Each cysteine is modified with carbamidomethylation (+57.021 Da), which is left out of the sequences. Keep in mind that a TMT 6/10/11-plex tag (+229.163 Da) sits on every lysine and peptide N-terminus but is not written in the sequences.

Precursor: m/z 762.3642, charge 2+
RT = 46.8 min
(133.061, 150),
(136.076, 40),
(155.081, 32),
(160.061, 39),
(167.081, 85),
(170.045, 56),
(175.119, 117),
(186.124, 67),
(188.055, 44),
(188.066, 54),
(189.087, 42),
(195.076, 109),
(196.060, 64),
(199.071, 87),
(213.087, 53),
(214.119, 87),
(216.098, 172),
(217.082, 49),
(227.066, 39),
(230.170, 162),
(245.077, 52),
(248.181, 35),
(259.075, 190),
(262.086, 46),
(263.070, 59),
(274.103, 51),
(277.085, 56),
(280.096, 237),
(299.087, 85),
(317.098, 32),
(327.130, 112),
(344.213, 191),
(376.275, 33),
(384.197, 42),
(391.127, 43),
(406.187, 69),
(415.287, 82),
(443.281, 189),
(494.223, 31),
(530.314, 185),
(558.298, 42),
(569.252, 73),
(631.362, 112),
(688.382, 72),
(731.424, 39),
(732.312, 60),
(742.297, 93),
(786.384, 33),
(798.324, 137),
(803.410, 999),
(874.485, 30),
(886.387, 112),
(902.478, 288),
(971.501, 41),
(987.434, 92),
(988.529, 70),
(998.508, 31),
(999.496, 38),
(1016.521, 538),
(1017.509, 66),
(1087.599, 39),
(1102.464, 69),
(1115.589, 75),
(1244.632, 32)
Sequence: NVSTGDVNVEM[Oxidation]N
Match probability: 99%
Calculated monoisotopic mass: 1522.7136 Da | Cleavages seen: 11 of 11 | Protein's organism: Homo sapiens | Specificity: one end was not made by the enzyme | Stretches of unproven order: none
Annotated peaks: y1 133.06, y2 280.10, b1 344.21, b2 443.28, b3 530.31, b4 631.36, b5 688.38, b6 803.41, b7 902.48, b8 1016.52, b9 1115.59, b10 1244.63, y2-CH4SO 216.10, y2-H2O 262.09, y2-NH3 263.07, y3-H2O 391.13, b6-NH3 786.38, b8-H2O 998.51, b8-NH3 999.50, a2 415.29, a7 874.49, a8 988.53, a9 1087.60, internal VN-CO 186.12, internal ST 189.09, internal VN 214.12, internal EM[Oxidation]-H2O 259.08, internal TGD 274.10, internal EM[Oxidation] 277.09, tag ion 230.17

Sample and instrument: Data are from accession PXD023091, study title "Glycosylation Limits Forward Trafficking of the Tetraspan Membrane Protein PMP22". The sample comes from Homo sapiens. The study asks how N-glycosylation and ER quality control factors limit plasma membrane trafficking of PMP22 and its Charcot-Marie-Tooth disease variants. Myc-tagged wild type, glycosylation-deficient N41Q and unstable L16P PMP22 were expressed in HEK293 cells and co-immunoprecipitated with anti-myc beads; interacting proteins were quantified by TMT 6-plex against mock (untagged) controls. Sample details: strain: HEK293; material: cell lysate; treatment: anti-myc co-immunoprecipitation (PMP22 bait); extract: anti-myc immunoprecipitate; method: TMT 6-plex, MudPIT LC-MS/MS. Cleavage enzyme: trypsin. These are HCD spectra.